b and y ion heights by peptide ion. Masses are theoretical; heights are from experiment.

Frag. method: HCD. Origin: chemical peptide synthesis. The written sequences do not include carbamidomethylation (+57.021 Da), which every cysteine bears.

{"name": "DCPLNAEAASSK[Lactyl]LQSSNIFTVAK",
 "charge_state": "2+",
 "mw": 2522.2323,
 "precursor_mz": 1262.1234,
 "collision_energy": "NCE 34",
 "peakList": [[218.150,100,"y2"],[565.334,97,"y5"],[966.525,88,"y9"],[1207.668,80,"y11"],[418.266,76,"y4"],[1094.584,68,"y10"],[1581.848,60,"y14"],[317.218,42,"y3"],[879.493,40,"y8"],[1652.885,40,"y15"],[1494.816,39,"y13"],[678.419,32,"y6"],[147.113,31,"y1"],[1723.922,30,"y16"],[792.461,29,"y7"],[1407.784,28,"y12"],[1852.965,15,"y17"]]}

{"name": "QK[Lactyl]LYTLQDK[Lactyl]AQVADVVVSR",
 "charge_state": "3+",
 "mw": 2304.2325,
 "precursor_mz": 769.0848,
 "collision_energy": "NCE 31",
 "peakList": [[745.420,100,"y7"],[1043.584,81,"y10"],[175.119,77,"y1"],[972.547,76,"y9"],[559.356,75,"y5"],[674.383,67,"y6"],[844.489,61,"y8"],[262.151,52,"y2"],[361.219,49,"y3"],[329.182,45,"b2"],[460.288,34,"y4"],[605.329,33,"b4"],[706.377,29,"b5"],[873.949,24,"b14++"],[442.266,17,"b3"],[947.520,13,"b7"],[1243.700,12,"y11"],[932.494,11,"y16++"],[474.263,11,"b7++"],[667.354,10,"b10++"],[731.383,10,"b11++"],[780.917,5,"b12++"],[1461.758,3,"b11"],[819.461,3,"b6"],[1486.786,3,"y13"],[622.354,2,"y11++"],[1022.552,2,"b17++"]]}

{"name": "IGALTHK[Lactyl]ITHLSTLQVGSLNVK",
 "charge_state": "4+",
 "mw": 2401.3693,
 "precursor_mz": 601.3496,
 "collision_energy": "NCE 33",
 "peakList": [[617.362,100,"y6"],[716.430,46,"y7"],[572.827,30,"b10++"],[629.369,25,"b11++"],[629.872,24,"y12++"],[844.489,24,"y8"],[147.113,23,"y1"],[843.981,19,"b15++"],[171.113,18,"b2"],[573.330,16,"y11++"],[242.150,14,"b3"],[473.308,14,"y4"],[723.409,14,"b13++"],[360.224,14,"y3"],[560.340,12,"y5"],[672.885,11,"b12++"],[779.951,10,"b14++"],[793.457,8,"b7"],[537.314,7,"y15+++"],[906.541,6,"b8"],[246.181,6,"y2"],[504.298,5,"b9++"],[448.926,5,"b12+++"],[456.282,5,"b5"],[280.674,5,"y5++"]]}

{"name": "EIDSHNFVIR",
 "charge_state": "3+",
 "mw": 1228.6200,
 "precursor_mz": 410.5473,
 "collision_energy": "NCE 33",
 "peakList": [[648.383,100,"y5"],[175.119,60,"y1"],[534.340,42,"y4"],[393.224,41,"y6++"],[288.203,36,"y2"],[387.271,30,"y3"],[494.254,19,"y8++"],[436.741,12,"y7++"],[785.442,8,"y6"],[243.134,2,"b2"]]}

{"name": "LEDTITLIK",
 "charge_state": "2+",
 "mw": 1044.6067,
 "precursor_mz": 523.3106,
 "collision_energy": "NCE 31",
 "peakList": [[803.487,100,"y7"],[243.134,71,"b2"],[932.530,55,"y8"],[147.113,29,"y1"],[688.460,27,"y6"],[474.329,24,"y4"],[260.197,21,"y2"],[373.281,15,"y3"],[358.161,15,"b3"],[673.340,9,"b6"],[587.413,7,"y5"],[572.293,3,"b5"],[459.209,3,"b4"],[786.424,1,"b7"],[344.734,1,"y6++"]]}

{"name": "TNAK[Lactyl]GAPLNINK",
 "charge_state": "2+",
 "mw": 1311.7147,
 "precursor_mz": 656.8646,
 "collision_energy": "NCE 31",
 "peakList": [[826.478,100,"y8"],[216.098,79,"b2"],[698.420,71,"y6"],[287.135,36,"b3"],[261.156,29,"y2"],[1026.594,27,"y9"],[488.283,18,"y4"],[769.457,16,"y7"],[549.319,15,"y10++"],[147.113,12,"y1"],[1097.631,11,"y10"],[374.240,9,"y3"],[513.801,9,"y9++"],[615.310,8,"b6"],[544.273,6,"b5"],[487.251,4,"b4"],[1052.573,4,"b10"],[601.367,3,"y5"],[356.685,3,"b7++"],[526.790,2,"b10++"],[1166.616,1,"b11"],[825.446,1,"b8"],[349.713,1,"y6++"]]}